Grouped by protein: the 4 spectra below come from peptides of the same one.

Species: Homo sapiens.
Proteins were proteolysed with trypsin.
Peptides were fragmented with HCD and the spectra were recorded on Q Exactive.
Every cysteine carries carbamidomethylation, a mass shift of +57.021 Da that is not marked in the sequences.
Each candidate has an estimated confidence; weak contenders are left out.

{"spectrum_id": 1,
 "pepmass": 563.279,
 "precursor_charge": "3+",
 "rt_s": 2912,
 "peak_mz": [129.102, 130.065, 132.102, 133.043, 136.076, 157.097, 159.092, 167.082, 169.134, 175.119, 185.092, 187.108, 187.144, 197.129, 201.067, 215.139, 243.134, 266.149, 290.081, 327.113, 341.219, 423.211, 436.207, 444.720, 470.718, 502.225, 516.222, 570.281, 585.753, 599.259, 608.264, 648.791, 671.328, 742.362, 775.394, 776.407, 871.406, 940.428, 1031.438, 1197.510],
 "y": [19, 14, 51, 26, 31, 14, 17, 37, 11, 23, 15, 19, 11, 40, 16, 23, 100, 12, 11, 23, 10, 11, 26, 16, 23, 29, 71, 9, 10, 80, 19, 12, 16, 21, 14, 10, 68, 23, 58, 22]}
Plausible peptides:
1. RHEFTAECPSVLEL, probability 99%
Peak assignments: 132.102 (y(1)+); 423.211 (b(3)+); 570.281 (b(4)+); 671.328 (b(5)+); 742.362 (b(6)+); 871.406 (b(7)+); 436.207 (b(7)++); 1031.438 (b(8)+); 516.222 (b(8)++); 608.264 (b(10)++); 243.134 (y(2)-H2O+); 1197.510 (b(10)-H2O+); 599.259 (b(10)-H2O++); 648.791 (b(11)-H2O++); 157.097 (int. PS-CO); 167.082 (int. PS-H2O); 185.092 (int. PS); 187.108 (int. SV); 290.081 (int. EC); 133.043 (C(cam) immonium)

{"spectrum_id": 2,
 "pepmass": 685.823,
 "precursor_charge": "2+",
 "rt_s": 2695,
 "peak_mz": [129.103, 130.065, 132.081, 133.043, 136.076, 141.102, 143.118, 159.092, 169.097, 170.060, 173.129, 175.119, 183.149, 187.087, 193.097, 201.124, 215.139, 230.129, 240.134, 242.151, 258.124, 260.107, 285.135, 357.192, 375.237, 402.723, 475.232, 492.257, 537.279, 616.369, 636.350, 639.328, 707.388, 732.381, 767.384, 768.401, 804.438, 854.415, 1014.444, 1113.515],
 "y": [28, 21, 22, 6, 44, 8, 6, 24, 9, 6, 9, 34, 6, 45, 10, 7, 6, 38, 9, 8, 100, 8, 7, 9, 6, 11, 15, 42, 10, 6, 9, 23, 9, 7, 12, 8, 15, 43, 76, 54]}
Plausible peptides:
1. AWVCSQFPGYR, probability 99%
Peak assignments: 175.119 (y(1)+); 492.257 (y(4)+); 639.328 (y(5)+); 767.384 (y(6)+); 854.415 (y(7)+); 1014.444 (y(8)+); 1113.515 (y(9)+); 258.124 (b(2)+); 357.192 (b(3)+); 475.232 (y(4)-NH3+); 230.129 (a(2)+); 260.107 (int. VC); 133.043 (C(cam) immonium); 136.076 (Y immonium); 159.092 (W immonium)

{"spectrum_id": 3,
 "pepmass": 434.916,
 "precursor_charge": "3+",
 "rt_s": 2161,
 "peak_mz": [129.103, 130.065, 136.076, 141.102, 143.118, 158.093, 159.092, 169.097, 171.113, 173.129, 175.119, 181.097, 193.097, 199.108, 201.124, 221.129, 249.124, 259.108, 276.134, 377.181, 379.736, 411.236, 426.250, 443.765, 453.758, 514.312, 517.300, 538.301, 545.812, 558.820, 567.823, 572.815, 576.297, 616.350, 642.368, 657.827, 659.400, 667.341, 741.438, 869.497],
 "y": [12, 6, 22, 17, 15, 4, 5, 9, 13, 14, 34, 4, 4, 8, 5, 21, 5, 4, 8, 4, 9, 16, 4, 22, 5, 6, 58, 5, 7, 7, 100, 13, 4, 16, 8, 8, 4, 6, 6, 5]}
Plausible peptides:
1. APTFQVQSIRR, probability 99%
Peak assignments: 175.119 (y(1)+); 659.400 (y(5)+); 379.736 (y(6)++); 443.765 (y(7)++); 517.300 (y(8)++); 567.823 (y(9)++); 616.350 (y(10)++); 411.236 (y(10)+++); 169.097 (b(2)+); 158.093 (y(1)-NH3+); 514.312 (y(4)-NH3+); 642.368 (y(5)-NH3+); 741.438 (y(6)-NH3+); 869.497 (y(7)-NH3+); 558.820 (y(9)-H2O++); 141.102 (a(2)+); 171.113 (int. PT-CO); 173.129 (int. SI-CO); 181.097 (int. PT-H2O); 199.108 (int. PT); 201.124 (int. SI); 221.129 (int. TF-CO); 249.124 (int. TF); 276.134 (int. FQ); 377.181 (int. TFQ)

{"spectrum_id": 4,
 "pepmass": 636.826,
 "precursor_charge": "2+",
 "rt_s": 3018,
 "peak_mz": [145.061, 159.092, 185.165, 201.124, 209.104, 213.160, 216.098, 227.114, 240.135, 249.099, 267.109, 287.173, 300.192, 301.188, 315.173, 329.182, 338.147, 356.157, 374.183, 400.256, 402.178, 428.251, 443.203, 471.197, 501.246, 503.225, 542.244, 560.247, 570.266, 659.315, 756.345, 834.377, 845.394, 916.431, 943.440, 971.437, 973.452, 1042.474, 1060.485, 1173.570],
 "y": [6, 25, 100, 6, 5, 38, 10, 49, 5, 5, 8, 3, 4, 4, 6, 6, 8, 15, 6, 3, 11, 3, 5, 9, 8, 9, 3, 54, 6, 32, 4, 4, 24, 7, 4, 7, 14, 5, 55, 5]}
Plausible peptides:
1. VLSGAWVGFEHA, probability 99%
Peak assignments: 227.114 (y(2)+); 356.157 (y(3)+); 503.225 (y(4)+); 560.247 (y(5)+); 659.315 (y(6)+); 845.394 (y(7)+); 916.431 (y(8)+); 973.452 (y(9)+); 1060.485 (y(10)+); 1173.570 (y(11)+); 213.160 (b(2)+); 300.192 (b(3)+); 428.251 (b(5)+); 209.104 (y(2)-H2O+); 338.147 (y(3)-H2O+); 1042.474 (y(10)-H2O+); 185.165 (a(2)+); 400.256 (a(5)+); 145.061 (int. SG); 201.124 (int. LS); 216.098 (int. SGA); 249.099 (int. EH-H2O); 267.109 (int. EH); 329.182 (int. LSGA); 402.178 (int. SGAW); 471.197 (int. GFEH); 159.092 (W immonium)

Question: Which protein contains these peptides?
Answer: Beta-crystallin A4 (CRYBA4, P53673).

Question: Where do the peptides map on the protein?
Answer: RHEFTAECPSVLEL (26-39), VLSGAWVGFEHA (49-60), AWVCSQFPGYR (148-158), APTFQVQSIRR (183-193).

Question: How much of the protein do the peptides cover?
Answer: Of 196 residues, they cover 48 (24%).